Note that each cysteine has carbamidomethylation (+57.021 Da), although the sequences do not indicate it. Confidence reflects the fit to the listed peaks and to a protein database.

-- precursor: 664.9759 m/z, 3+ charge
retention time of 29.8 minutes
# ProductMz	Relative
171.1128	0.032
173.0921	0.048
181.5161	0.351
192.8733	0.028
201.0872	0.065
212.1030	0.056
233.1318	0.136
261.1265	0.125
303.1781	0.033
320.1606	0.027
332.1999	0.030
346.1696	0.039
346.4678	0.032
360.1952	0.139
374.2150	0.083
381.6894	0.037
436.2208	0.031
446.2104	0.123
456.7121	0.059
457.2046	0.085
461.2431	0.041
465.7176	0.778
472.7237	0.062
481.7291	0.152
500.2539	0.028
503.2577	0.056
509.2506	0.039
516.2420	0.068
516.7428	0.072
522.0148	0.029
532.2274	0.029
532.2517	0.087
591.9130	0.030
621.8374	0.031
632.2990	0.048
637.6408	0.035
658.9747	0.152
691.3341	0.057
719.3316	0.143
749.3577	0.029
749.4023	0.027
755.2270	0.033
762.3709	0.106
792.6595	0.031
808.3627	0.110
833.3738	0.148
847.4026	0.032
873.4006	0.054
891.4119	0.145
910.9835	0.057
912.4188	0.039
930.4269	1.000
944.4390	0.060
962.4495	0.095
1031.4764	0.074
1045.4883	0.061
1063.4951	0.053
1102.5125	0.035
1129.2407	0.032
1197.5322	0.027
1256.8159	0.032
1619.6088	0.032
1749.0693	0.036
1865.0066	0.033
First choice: M[Oxidation]LVTTEAEATPNSEEAQR, 0.99
Matched intensity: 72%
Bonds covered: 14 of 17
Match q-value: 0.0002
Protein: 1,3-beta-glucan synthase (CHLRE_13g574900v5, A0A2K3CZX6)
Position in protein: 2572-2589
Taxon: Chlamydomonas reinhardtii
Ions assigned:
303.1781: y2
374.2150: y3
503.2577: y4
632.2990: y5
719.3316: y6
833.3738: y7
930.4269: y8
465.7176: y8(2+)
1031.4764: y9
516.2420: y9(2+)
1102.5125: y10
261.1265: b2
360.1952: b3
461.2431: b4
691.3341: b6
762.3709: b7
891.4119: b8
962.4495: b9
1063.4951: b10
912.4188: y8-18
456.7121: y8-18(2+)
457.2046: y8-17(2+)
808.3627: y15-18(2+)
873.4006: b8-18
944.4390: b9-18
1045.4883: b10-18
233.1318: a2
332.1999: a3
658.9747: precursor-18(3+)
173.0921: internal AT
201.0872: internal EA
212.1030: internal PN
516.7428: y9(2+) iso1

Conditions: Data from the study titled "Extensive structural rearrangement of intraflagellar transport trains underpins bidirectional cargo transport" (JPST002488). This one is from Chlamydomonas reinhardtii. Experimental condition: strain: CC-4422 (dhc1b-3, mt+); genotype: dhc1b-3 temperature-sensitive dynein-2 heavy chain mutant; material: cilia; treatment: 34 °C for 10 hours, in situ DSSO cross-linking; medium: Tris-acetate-phosphate (TAP); extract: DSSO cross-linked peptides, size exclusion chromatography fraction; fraction: SEC C4. Digest: trypsin. Acquisition was done on Orbitrap Eclipse.